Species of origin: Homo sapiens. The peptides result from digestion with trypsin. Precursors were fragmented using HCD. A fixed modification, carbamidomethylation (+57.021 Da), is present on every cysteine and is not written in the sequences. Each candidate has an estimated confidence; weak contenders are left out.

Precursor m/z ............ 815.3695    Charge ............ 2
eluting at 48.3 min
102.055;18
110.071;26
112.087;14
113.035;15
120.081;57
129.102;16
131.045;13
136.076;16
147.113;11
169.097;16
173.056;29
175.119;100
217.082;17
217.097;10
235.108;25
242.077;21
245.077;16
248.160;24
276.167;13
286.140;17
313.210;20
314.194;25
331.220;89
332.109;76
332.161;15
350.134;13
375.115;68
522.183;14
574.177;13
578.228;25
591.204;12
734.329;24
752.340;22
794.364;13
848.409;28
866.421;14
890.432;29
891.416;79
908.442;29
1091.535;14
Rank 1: [+43.0058]-SEDFSLPAYMDRR [99%]
PTMs: carbamylation on the N-terminus
Molecular formula: C69H104N20O24S
Monoisotopic mass: 1628.7253 Da
Error: -0.5 ppm
Share of listed intensity explained: 72%
Taxon: Homo sapiens
Fragment annotation:
| m/z | ion |
|---|---|
| 175.119 | y1 |
| 331.220 | y2 |
| 891.416 | y7-NH3 |
| 375.115 | b3 |
| 120.081 | immonium F |
| 890.432 | y7-H2O |
| 908.442 | y7 |
| 578.228 | internal PAYMD |
| 235.108 | internal FS |
| 314.194 | y2-NH3 |
| 734.329 | internal PAYMDR |
| 242.077 | b2-H2O |
| 313.210 | y2-H2O |
| 102.055 | immonium E |
| 217.082 | internal ED-CO |
| 169.097 | internal PA |
| 136.076 | immonium Y |
| 245.077 | internal ED |
| 332.161 | internal PAY |
| 112.087 | immonium R-NH3 |
| 1091.535 | y9-NH3 |
| 522.183 | b4 |
| 350.134 | internal DFS |
| 794.364 | y6-NH3 |
| 131.045 | b1 |
| 591.204 | b5-H2O |
| 217.097 | internal FS-H2O |